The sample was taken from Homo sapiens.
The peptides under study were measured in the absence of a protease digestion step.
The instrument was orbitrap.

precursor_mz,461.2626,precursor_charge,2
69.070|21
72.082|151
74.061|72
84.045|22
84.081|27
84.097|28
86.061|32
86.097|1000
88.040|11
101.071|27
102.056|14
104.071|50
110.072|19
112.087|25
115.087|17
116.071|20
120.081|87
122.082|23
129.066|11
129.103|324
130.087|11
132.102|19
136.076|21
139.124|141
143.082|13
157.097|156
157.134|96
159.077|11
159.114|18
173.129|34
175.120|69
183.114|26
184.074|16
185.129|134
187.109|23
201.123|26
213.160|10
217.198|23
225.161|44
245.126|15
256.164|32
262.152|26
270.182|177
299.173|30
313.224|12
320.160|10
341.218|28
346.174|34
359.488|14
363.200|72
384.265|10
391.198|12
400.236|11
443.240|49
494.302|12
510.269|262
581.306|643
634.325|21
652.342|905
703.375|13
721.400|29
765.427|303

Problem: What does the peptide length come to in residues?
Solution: It has 9 residues.

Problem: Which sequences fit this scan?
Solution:
1. GVIAAFTSR, secure, 99%

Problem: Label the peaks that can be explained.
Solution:
imm V: 72.082
imm T: 74.061
imm L/I: 86.097
imm R-NH3: 112.087
int. AA-CO: 115.087
imm F: 120.081
a2: 129.103
int. AA: 143.082
b2: 157.097
int. IA-CO: 157.134
y1: 175.120
int. IA: 185.129
int. VI: 213.160
y2-NH3: 245.126
int. IAA: 256.164
y2: 262.152
b3: 270.182
a4: 313.224
int. AFT: 320.160
b4: 341.218
y3-NH3: 346.174
y3: 363.200
int. AAFT: 391.198
y4: 510.269
y5: 581.306
y6: 652.342
y7: 765.427